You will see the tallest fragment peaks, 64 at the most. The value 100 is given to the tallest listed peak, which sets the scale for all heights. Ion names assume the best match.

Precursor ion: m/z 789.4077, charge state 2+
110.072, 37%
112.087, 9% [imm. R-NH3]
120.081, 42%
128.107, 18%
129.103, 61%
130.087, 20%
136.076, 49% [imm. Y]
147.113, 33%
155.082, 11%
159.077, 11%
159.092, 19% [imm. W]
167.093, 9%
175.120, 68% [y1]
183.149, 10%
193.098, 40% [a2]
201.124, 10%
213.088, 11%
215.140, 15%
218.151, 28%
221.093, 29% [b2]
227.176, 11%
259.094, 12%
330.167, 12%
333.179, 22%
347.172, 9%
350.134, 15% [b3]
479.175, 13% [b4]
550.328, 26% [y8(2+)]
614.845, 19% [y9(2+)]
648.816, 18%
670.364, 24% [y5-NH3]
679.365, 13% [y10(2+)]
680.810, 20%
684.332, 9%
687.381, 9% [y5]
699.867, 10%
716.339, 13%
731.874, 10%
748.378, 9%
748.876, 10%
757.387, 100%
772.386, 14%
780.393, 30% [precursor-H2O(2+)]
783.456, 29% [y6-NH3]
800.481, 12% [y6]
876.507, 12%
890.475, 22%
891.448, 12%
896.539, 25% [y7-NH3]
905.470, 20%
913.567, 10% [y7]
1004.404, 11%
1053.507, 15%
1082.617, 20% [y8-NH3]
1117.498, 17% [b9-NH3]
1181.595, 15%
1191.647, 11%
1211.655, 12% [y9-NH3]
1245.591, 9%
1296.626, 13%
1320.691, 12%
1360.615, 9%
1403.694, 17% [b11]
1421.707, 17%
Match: GYEEWLLNEIRR
Assignment confidence: very high, 99%
Also possible: none in contention
PTMs: none; Precursor error: +0.7 ppm; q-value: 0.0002

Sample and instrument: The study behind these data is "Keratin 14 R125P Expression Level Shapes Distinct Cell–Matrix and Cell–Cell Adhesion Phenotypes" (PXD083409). The sample analysed here came from Homo sapiens. Recorded for this sample: material: integrin adhesion complexes from keratinocytes; time: 72 h culture; extract: DTBP-crosslinked integrin adhesion complex isolation, in-gel trypsin digestion. Proteins were digested with trypsin. Instrument used: Q Exactive HF.